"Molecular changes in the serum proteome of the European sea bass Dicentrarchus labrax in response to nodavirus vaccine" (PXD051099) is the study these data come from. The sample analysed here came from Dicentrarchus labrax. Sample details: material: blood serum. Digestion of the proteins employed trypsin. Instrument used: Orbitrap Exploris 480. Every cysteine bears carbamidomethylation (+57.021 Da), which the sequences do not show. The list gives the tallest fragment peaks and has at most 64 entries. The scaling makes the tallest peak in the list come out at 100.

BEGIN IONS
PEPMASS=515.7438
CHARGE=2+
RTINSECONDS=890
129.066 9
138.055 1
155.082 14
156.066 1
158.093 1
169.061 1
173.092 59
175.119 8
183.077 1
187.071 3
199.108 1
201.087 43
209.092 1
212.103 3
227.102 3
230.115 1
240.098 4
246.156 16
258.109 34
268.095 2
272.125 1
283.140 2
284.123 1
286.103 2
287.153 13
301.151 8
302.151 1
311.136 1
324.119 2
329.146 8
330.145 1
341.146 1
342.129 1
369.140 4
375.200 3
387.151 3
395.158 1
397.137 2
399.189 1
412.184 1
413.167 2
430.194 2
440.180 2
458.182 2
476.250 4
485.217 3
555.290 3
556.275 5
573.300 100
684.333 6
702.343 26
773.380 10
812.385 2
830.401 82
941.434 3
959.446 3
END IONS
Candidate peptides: {"AEGAEPTEAR": 0.99}
Elemental formula: C41H67N13O18 | Error: +0.3 ppm | Intensity explained: 90% | Cleavages seen: 9 of 9 | Precursor neutral mass: 1029.473 Da | Order not shown by the fragments: none
Peaks accounted for: 175.119 y1, 246.156 y2, 375.200 y3, 476.250 y4, 573.300 y5, 287.153 y5^2, 702.343 y6, 773.380 y7, 830.401 y8, 959.446 y9, 201.087 b2, 258.109 b3, 329.146 b4, 158.093 y1-17, 555.290 y5-18, 556.275 y5-17, 684.333 y6-18, 812.385 y8-18, 941.434 y9-18, 183.077 b2-18, 240.098 b3-18, 311.136 b4-18, 440.180 b5-18, 173.092 a2, 230.115 a3, 301.151 a4, 129.066 int(GA), 169.061 int(EG-18), 187.071 int(EG), 199.108 int(PT), 209.092 int(EP-18), 227.102 int(EP), 387.151 int(EGAE), 399.189 int(AEPT)